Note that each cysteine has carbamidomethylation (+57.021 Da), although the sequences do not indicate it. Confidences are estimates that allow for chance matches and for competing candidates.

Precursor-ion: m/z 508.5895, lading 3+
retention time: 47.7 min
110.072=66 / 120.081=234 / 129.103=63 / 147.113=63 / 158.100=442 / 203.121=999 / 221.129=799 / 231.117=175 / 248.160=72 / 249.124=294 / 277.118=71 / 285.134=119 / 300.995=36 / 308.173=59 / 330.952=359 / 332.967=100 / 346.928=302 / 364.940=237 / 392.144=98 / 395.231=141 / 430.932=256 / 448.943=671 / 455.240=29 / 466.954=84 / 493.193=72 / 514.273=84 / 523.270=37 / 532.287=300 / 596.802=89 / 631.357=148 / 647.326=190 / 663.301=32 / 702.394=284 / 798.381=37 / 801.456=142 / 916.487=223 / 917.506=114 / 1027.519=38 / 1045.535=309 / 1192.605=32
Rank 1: MVTFEDVAVHFTK (confidence 0.99)
Modifications: none
Formula: C70H106N16O20S
Monoisotopic mass: 1522.7490 Da
Precursor mass error: -1.5 ppm
Matched intensity: 66%
Cleavages seen: 11 of 12
Protein: Zinc finger protein 19 (ZNF19, P17023)
Position in protein: 13-25
Order not shown by the fragments: M1-V2
Peak labels: y1 (147.11); y2 (248.16); y3 (395.23); y4 (532.29); y5 (631.36); y6 (702.39); y7 (801.46); y8 (916.49); y9 (1045.54); y9(2+) (523.27); y10 (1192.61); y10(2+) (596.80); y11(2+) (647.33); b2 (231.12); y1-18 (129.10); y4-18 (514.27); y9-18 (1027.52); a2 (203.12); TF-28 internal (221.13); TF internal (249.12); FE internal (277.12); HF internal (285.13); AVH internal (308.17); FED internal (392.14); AVHF internal (455.24); TFED internal (493.19); Imm-H (110.07); Imm-F (120.08)

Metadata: Sample: Homo sapiens. Fragmentation mode: HCD.